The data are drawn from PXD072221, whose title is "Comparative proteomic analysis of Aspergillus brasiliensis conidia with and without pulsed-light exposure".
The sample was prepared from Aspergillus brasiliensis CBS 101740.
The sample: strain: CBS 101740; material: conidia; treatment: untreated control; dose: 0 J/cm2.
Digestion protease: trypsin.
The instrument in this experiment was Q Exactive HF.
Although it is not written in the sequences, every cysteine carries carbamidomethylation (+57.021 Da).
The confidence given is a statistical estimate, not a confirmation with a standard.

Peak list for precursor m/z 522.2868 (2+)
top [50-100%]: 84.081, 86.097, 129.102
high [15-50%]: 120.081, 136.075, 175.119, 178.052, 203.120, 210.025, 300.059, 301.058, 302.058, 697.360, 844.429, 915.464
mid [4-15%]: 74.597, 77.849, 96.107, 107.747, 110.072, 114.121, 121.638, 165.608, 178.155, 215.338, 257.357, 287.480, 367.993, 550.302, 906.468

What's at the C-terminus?
Arginine [R].

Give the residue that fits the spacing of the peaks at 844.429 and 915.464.
A residue mass of 71.037, that of alanine (A), matches the observed gap of 71.035.

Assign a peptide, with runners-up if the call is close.
KAFFEVFR
Confidence: very strong

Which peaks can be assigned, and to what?
84.08 [imm K-NH3], 120.08 [imm F], 175.12 [y1], 697.36 [y5], 844.43 [y6], 915.46 [y7]

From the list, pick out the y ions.
y1, y5, y6 and y7.

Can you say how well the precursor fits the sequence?
The m/z calculates to 522.2873, so the error is -0.9 ppm.

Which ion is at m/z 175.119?
The m/z 175.119 peak is y1, meaning the last residue (R), charge 1+.

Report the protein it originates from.
Uncharacterized protein (ASPBRDRAFT_25073, A0A1L9V0E2), residues 70 to 77.